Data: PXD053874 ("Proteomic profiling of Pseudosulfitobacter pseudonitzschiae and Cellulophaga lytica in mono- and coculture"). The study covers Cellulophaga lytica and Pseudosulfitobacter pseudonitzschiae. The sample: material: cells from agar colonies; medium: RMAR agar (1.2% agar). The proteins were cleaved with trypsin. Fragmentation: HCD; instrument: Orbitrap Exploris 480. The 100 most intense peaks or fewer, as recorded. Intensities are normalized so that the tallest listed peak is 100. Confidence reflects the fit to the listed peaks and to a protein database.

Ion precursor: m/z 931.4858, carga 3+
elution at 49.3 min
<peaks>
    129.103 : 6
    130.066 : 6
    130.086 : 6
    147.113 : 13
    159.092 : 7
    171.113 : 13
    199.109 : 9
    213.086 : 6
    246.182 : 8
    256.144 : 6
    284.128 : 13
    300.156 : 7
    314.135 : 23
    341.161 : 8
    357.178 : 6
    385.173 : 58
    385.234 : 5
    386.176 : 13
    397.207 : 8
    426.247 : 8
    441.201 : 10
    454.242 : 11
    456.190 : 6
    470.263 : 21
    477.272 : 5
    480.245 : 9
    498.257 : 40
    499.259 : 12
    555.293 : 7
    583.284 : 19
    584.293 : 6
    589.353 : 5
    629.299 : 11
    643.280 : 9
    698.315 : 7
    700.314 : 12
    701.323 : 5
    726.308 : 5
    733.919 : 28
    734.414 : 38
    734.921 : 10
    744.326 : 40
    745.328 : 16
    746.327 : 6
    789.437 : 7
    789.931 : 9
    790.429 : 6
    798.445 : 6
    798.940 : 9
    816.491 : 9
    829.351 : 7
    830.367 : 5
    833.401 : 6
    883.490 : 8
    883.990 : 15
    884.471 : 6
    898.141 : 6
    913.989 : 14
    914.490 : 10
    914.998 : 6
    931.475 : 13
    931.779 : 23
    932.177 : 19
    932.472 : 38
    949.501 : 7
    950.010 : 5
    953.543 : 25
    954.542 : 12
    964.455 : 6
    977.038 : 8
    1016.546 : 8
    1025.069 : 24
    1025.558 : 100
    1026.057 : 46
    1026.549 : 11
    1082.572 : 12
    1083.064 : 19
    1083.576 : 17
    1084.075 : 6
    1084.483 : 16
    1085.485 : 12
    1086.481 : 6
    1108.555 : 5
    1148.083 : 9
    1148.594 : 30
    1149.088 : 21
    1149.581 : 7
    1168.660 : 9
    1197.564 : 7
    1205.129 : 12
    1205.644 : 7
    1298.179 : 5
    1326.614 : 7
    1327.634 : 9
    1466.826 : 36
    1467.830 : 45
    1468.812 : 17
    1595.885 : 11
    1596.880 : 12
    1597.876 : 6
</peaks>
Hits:
1) TPDAIMDPWGIEPTTTIHNLTELVK	90%
Modified residues: none
Chemical formula: C125H198N30O40S
Share of listed intensity explained: 59%
Bond coverage: 15 of 24
Protein match: Haloacid dehalogenase, type II (Celly_0377, F0RI86)
Protein's organism: Cellulophaga lytica
Measured neutral mass: 2791.436 Da
Marked peaks:
- 147.113: y1
- 246.182: y2
- 589.353: y5
- 816.491: y7
- 953.543: y8
- 477.272: y8 2+
- 1466.826: y13
- 733.919: y13 2+
- 1595.885: y14
- 798.445: y14 2+
- 883.490: y16 2+
- 1025.069: y18 2+
- 1082.572: y19 2+
- 1148.083: y20 2+
- 199.109: b2
- 314.135: b3
- 385.173: b4
- 498.257: b5
- 629.299: b6
- 744.326: b7
- 1084.483: b10
- 1197.564: b11
- 1326.614: b12
- 129.103: y1-H2O
- 130.086: y1-NH3
- 789.437: y14-H2O 2+
- 789.931: y14-NH3 2+
- 1016.546: y18-NH3 2+
- 480.245: b5-H2O
- 726.308: b7-H2O
- 171.113: a2
- 357.178: a4
- 470.263: a5
- 931.475: precursor 3+
- 213.086: PD internal
- 284.128: PDA internal
- 300.156: DAI internal
- 341.161: PWG internal
- 397.207: PDAI internal
- 456.190: DPWG internal
- 643.280: PDAIMD internal
- 159.092: imm. W
- 386.176: b4 iso1
- 499.259: b5 iso1
- 734.414: y13 2+ iso1
- 734.921: y13 2+ iso2
- 745.328: b7 iso1
- 746.327: b7 iso2
- 790.429: y14-NH3 2+ iso1
- 798.940: y14 2+ iso1
- 883.990: y16 2+ iso1
- 954.542: y8 iso1
- 1083.064: y19 2+ iso1
- 1085.485: b10 iso1
- 1086.481: b10 iso2
- 1467.830: y13 iso1
- 1596.880: y14 iso1
- 1597.876: y14 iso2